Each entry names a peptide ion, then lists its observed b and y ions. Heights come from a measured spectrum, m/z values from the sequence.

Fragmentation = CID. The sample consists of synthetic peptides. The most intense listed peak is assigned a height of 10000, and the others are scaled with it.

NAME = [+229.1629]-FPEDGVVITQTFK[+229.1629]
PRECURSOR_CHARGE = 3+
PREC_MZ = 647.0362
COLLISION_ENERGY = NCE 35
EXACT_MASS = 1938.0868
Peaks
376.2757  9162 y1 | 377.2386  1666 b1 | 427.2527  1111 y5²⁺ | 483.7947  833 y6²⁺ | 523.3442  10000 y2 | 533.3289  555 y7²⁺ | 582.8631  278 y8²⁺ | 603.3340  2777 b3 | 611.3738  555 y9²⁺ | 624.3918  5553 y3 |
718.3609  833 b4 | 733.4086  278 y11²⁺ | 752.4504  1944 y4 | 775.3824  833 b5 | 781.9350  555 y12²⁺ | 853.4981  1666 y5 | 874.4508  2777 b6 | 966.5822  555 y6 | 973.5192  3332 b7 | 1086.6033  1666 b8 |
1187.6510  555 b9
//

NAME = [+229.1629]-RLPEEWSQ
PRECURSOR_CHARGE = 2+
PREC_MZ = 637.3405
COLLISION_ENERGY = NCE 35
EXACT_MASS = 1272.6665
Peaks
234.1084  1111 y2 | 363.2290  1666 b4²⁺ | 386.2713  1945 b1 | 420.1878  555 y3 | 427.7503  3889 b5²⁺ | 499.3554  1389 b2 | 520.7900  4443 b6²⁺ | 549.2303  1666 y4 | 564.3060  10000 b7²⁺ | 596.4081  1666 b3 |
678.2729  278 y5 | 725.4507  1945 b4 | 775.3257  1945 y6 | 854.4933  2222 b5 | 888.4098  833 y7 | 1040.5726  1389 b6 | 1127.6046  1389 b7
//

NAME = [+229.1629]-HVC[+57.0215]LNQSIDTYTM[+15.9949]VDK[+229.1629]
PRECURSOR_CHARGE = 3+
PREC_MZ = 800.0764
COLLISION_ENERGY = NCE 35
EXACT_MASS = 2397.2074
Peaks
313.6677  100 b3²⁺ | 367.2291  200 b1 | 369.2069  200 y4²⁺ | 376.2757  3101 y1 | 427.2312  400 b5²⁺ | 466.2975  400 b2 | 491.3027  10000 y2 | 534.7766  1300 b7²⁺ | 551.7863  500 y7²⁺ | 590.3711  4800 y3 |
591.3185  1700 b8²⁺ | 609.2997  400 y8²⁺ | 626.3282  400 b3 | 648.8320  2900 b9²⁺ | 665.8417  400 y9²⁺ | 699.3559  4199 b10²⁺ | 737.4065  3301 y4 | 739.4122  700 b4 | 773.3870  2200 y11²⁺ | 780.8875  1400 b11²⁺ |
830.4085  300 y12²⁺ | 831.4114  2300 b12²⁺ | 838.4542  6499 y5 | 853.4552  600 b5 | 886.9505  200 y13²⁺ | 904.9291  3000 b13²⁺ | 954.4633  6401 b14²⁺ | 966.9659  200 y14²⁺ | 981.5137  600 b6 | 1001.5175  1700 y6 |
1011.9767  1801 b15²⁺ | 1016.5001  100 y15²⁺ | 1068.5458  400 b7 | 1102.5652  1000 y7 | 1181.6299  1100 b8 | 1217.5922  1899 y8 | 1296.6567  800 b9 | 1330.6761  200 y9 | 1397.7045  400 b10 | 1417.7083  300 y10 |
1560.7678  600 b11 | 1661.8154  100 b12
//

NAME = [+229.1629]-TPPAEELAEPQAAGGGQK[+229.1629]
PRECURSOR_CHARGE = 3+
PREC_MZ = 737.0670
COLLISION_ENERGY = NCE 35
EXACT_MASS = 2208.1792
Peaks
331.2179  300 b1 | 338.2030  100 y5²⁺ | 373.7216  100 y6²⁺ | 376.2757  2100 y1 | 409.2401  200 y7²⁺ | 428.2707  700 b2 | 473.2694  1500 y8²⁺ | 504.3343  900 y2 | 521.7958  10000 y9²⁺ | 561.3558  1200 y3 |
586.3171  1200 y10²⁺ | 596.3605  500 b4 | 618.3773  1899 y4 | 621.8356  500 y11²⁺ | 675.3987  4800 y5 | 678.3777  300 y12²⁺ | 725.4031  1200 b5 | 746.4358  1500 y6 | 817.4730  700 y7 | 854.4457  1300 b6 |
891.4652  300 y16²⁺ | 939.9916  200 y17²⁺ | 945.5315  200 y8 | 967.5298  1000 b7 | 1038.5669  1200 b8 | 1042.5842  2600 y9 | 1167.6095  6499 b9 | 1171.6268  300 y10 | 1242.6639  100 y11 | 1463.7579  100 b12
//